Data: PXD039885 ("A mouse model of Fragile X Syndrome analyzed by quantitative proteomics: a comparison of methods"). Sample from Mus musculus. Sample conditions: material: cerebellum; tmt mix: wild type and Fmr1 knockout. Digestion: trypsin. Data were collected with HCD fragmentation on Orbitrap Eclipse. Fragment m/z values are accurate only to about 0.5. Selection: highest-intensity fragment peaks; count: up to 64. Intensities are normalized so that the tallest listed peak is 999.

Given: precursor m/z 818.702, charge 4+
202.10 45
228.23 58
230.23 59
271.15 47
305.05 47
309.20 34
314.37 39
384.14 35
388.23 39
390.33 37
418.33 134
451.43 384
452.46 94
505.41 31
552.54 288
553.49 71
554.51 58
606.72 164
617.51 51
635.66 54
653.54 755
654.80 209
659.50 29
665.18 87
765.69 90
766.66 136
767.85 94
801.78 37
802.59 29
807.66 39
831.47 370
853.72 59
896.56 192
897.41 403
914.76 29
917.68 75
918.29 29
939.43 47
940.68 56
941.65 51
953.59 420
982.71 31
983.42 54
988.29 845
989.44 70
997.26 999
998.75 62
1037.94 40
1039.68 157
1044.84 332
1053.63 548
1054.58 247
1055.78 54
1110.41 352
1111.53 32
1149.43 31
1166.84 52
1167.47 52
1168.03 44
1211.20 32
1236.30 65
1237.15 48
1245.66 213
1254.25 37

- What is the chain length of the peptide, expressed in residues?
  Length: 24 residues.

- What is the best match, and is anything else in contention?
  {"(tmtpro)-ISTPVDVNNREMMLSIINSSITTK(tmtpro)": 0.99}

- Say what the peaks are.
  451.43 -> y1, 552.54 -> y2, 653.54 -> y3, 766.66 -> y4, 853.72 -> y5, 940.68 -> y6, 418.33 -> b1, 505.41 -> b2, 917.68 -> b6, 765.69 -> b11^2, 896.56 -> b13^2, 1166.84 -> b18^2, 998.75 -> b7-H2O, 452.46 -> y1 M+1, 553.49 -> y2 M+1

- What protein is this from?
  T-complex protein 1 subunit gamma (Cct3, P80318), residues 140 to 163.

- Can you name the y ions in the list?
  y1, y2, y3, y4, y5 and y6.

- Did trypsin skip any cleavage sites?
  Uncut after R10; total 1.

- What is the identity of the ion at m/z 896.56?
  m/z 896.56 is assigned as b13^2, that is, the first 13 residues (ISTPVDVNNREMM), charge 2+.